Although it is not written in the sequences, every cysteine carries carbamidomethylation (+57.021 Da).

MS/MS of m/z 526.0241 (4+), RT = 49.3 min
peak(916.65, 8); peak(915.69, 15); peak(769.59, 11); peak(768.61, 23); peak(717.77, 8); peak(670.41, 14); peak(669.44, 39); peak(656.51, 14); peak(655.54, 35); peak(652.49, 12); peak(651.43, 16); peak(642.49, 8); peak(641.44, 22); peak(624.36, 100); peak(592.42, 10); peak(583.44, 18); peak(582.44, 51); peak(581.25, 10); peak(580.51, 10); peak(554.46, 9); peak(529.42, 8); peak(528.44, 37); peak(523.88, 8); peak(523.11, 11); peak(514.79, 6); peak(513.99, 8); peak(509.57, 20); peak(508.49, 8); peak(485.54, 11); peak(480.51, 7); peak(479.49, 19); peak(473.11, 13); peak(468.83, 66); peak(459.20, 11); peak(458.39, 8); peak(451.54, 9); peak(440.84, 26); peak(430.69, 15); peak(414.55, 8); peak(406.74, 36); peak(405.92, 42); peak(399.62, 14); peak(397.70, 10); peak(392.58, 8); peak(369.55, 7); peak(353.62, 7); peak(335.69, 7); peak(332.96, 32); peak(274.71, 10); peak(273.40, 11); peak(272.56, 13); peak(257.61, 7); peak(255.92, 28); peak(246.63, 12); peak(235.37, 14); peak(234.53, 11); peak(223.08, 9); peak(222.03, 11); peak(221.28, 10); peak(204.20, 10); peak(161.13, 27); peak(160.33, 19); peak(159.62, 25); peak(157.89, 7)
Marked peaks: y6 (655.54) | y7 +L (768.61) | y8 +F (915.69) | y8^2+ (458.39) | y9^2+ +E (523.11) | y10^2+ +D (580.51) | b5 (582.44) | b6 +S (669.44) | y9-18^2+ (513.99) | b6-18 (651.43) | a6 (641.44) | b5 iso1 (583.44) | y6 iso1 (656.51) | b6 iso1 (670.41) | y7 iso1 (769.59) | y8 iso1 (916.65)
Best hit: DRPVNSWSDEFLKPPVSK [99%]
Chemical formula: C95H145N25O29 | Error: +1.6 ppm | Share of listed intensity explained: 27% | Bond coverage: 7 of 17 | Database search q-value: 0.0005 | Species: Trypanosoma brucei

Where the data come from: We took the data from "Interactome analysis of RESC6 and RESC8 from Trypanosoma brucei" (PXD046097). Sample organism: Trypanosoma brucei. Experimental condition: strain: procyclic form 29-13; material: mitochondrial extract; extract: streptavidin pulldown of biotinylated proteins; genotype: RESC6-TurboID, RESC14 RNAi. Digestion of the proteins employed trypsin. MS/MS on Orbitrap Fusion Lumos, fragmentation by HCD. Low-resolution MS/MS; allow 0.5 m/z on fragment masses.